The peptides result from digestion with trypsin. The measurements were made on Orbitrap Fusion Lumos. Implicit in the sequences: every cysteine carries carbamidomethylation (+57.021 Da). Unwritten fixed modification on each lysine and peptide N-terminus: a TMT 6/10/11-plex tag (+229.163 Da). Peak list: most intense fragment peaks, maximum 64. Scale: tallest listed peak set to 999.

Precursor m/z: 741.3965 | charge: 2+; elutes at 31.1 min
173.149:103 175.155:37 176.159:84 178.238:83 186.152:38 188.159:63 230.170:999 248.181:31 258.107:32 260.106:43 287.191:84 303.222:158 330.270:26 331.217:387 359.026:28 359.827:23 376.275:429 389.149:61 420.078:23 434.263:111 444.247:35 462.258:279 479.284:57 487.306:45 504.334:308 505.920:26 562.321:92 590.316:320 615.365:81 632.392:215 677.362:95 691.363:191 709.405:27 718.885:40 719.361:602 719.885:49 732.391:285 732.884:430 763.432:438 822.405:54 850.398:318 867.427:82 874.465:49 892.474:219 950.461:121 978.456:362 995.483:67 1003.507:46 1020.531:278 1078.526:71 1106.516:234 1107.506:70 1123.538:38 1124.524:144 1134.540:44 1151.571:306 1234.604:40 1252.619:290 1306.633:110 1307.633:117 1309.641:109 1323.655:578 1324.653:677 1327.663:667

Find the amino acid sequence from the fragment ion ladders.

The precursor, m/z 741.3965 with charge state 2+, has neutral mass 1480.778 Da.

y ions, from the C-terminus, starting at water plus a proton (19.018):
y1 376.275: +357.257 = K(+229.16)
y2 504.334: +128.059 = Q
y3 632.392: +128.058 = Q
y4 763.432: +131.040 = M
y5 892.474: +129.042 = E
y6 1020.531: +128.057 = Q
y7 1151.571: +131.040 = M
MH+ - last y ion: 330.21 = T with the terminal +229.16

b ions in order from the N-terminus, measured from a proton (1.007):
b1 331.217: +330.210 = T with the terminal +229.16
b2 462.258: +131.041 = M
b3 590.316: +128.058 = Q
b4 719.361: +129.045 = E
b5 850.398: +131.037 = M
b6 978.456: +128.058 = Q
b7 1106.516: +128.060 = Q
Remaining mass between the last b ion and MH+ - H2O: 357.26 = K(+229.16)

TMQEMQQK matches; calculated mass 1480.778 Da.

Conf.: very high
Fragment annotation: 230.17 is cleaved tag; 258.11 is internal QE; 260.11 is internal MQ; 303.22 is a1+; 331.22 is b1+; 376.28 is y1+; 389.15 is internal MQE; 434.26 is a2+; 444.25 is b2-H2O+; 462.26 is b2+; 487.31 is y2-NH3+; 504.33 is y2+; 562.32 is a3+; 590.32 is b3+; 615.37 is y3-NH3+; 632.39 is y3+; 691.36 is a4+; 719.36 is b4+; 732.39 is precursor-H2O++; 732.88 is precursor-NH3++; 763.43 is y4+; 822.41 is a5+; 850.40 is b5+; 874.47 is y5-H2O+; 892.47 is y5+; 950.46 is a6+; 978.46 is b6+; 1003.51 is y6-NH3+; 1020.53 is y6+; 1078.53 is a7+; 1106.52 is b7+; 1134.54 is y7-NH3+; 1151.57 is y7+